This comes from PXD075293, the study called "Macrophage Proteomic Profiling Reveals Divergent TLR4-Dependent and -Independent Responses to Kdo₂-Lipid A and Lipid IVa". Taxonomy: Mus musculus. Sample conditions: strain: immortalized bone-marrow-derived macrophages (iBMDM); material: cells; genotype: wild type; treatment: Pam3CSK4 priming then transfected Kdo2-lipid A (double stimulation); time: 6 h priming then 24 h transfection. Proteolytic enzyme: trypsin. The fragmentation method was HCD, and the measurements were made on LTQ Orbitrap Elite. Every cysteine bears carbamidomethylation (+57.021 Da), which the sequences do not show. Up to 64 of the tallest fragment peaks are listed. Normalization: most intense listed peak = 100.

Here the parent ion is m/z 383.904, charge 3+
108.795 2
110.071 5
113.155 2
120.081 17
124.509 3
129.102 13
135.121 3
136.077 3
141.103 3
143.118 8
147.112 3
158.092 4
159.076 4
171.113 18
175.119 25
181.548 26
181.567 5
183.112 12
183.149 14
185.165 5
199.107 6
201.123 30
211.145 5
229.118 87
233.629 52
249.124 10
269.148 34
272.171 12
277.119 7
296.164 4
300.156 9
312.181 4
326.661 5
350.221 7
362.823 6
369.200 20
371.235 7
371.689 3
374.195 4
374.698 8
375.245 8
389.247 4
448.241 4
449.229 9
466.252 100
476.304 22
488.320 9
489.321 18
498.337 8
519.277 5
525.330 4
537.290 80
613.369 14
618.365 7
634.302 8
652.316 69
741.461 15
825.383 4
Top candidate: TPPIKDLLPR, 0.99
Calculated mass: 1148.6917 Da | Bonds covered: 8 of 9 | Source protein: Splicing factor 3B subunit 1 (Sf3b1, Q99NB9) | Neutral mass: 1148.690 Da | Peptide ends: one end was not made by the enzyme | Order taken from the database: none
Ion assignments: y1 = 175.119, y2 = 272.171, y4 = 498.337, y5 = 613.369, y6 = 741.461, y6(2+) = 371.235, y8(2+) = 476.304, y9(3+) = 350.221, b2 = 199.107, b3 = 296.164, y1-NH3 = 158.092, a2 = 171.113